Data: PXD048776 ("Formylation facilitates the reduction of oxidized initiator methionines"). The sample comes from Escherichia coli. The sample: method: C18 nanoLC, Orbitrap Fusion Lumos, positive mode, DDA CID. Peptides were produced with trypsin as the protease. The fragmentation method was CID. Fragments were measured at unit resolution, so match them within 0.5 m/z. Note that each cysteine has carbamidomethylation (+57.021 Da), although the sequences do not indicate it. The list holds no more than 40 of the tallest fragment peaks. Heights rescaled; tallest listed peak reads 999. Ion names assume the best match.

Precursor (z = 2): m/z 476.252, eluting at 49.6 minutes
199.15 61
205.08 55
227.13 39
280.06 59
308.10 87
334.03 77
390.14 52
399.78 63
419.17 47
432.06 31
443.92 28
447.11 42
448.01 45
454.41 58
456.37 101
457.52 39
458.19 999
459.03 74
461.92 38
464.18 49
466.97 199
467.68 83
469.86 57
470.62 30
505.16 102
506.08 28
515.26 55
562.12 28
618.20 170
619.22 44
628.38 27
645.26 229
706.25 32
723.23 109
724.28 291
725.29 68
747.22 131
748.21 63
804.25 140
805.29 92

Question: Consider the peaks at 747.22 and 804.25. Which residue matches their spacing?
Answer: Difference 57.03, in line with glycine (G) (residue mass 57.02).

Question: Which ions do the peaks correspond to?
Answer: 618.20 = y5, 747.22 = y6, 804.25 = y7, 205.08 = b2, 334.03 = b3, 706.25 = b6, 466.97 = parent-18^2, 619.22 = y5+i, 748.21 = y6+i

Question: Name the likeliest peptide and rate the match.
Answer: FGEQMIVK 0.99

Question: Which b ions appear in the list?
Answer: b2, b3 and b6.

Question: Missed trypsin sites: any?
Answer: No, none.